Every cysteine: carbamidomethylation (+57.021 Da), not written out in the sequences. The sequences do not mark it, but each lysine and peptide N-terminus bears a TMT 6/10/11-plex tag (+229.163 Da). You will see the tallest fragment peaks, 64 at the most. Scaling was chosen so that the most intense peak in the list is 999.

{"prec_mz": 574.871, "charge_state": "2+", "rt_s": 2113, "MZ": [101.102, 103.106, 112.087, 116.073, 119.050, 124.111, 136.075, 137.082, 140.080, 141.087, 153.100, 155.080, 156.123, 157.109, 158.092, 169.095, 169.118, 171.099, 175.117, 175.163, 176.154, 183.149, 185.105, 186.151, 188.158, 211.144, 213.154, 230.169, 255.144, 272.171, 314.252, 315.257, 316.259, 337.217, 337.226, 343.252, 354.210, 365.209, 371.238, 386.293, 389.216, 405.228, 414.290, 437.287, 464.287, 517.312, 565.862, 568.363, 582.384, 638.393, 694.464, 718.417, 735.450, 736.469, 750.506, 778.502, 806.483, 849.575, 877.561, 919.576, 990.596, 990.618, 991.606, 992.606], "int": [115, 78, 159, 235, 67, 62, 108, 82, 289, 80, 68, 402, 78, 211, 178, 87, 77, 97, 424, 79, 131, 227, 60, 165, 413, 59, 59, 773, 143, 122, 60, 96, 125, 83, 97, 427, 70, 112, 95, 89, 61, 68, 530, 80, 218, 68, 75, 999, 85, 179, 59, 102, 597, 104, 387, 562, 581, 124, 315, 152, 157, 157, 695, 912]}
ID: LAPGPLVPR
P(correct): 0.99
Explained intensity: 60% | Backbone bonds with an ion: 7 of 8 | Protein match: NAD(P)-binding domain-containing protein (HaLaN_19751, A0A699ZU72) | Order not fixed by the main ion series: P5-L6
What each peak is:
b4	568.36
cleaved tag	230.17
y7	735.45
y8	806.48
b6	778.50
b2	414.29
b1	343.25
y1	175.12
int PG	155.08
a6	750.51
b7	877.56
int PL-CO	183.15
int PGPLV	464.29
y1-H2O	157.11
y6	638.39
y1-NH3	158.09
immonium R-NH3	112.09
y2-NH3	255.14
a7	849.58
y2	272.17
y7-NH3	718.42
a1	315.26
y3	371.24
a2	386.29
int AP	169.10
p-H2O++	565.86
y3-NH3	354.21
int PL	211.14

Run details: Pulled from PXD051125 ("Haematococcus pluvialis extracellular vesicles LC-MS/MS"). Conditions of this sample: organism: Haematococcus pluvialis; material: extracellular vesicles from culture medium; treatment: high light (350 µmol/m2/s) and sodium acetate (45 mM) stress; extract: exosome protein extraction kit, tryptic peptides; method: TMT labelling, HPLC fractionation, LC-MS/MS. Protein digestion was performed with trypsin.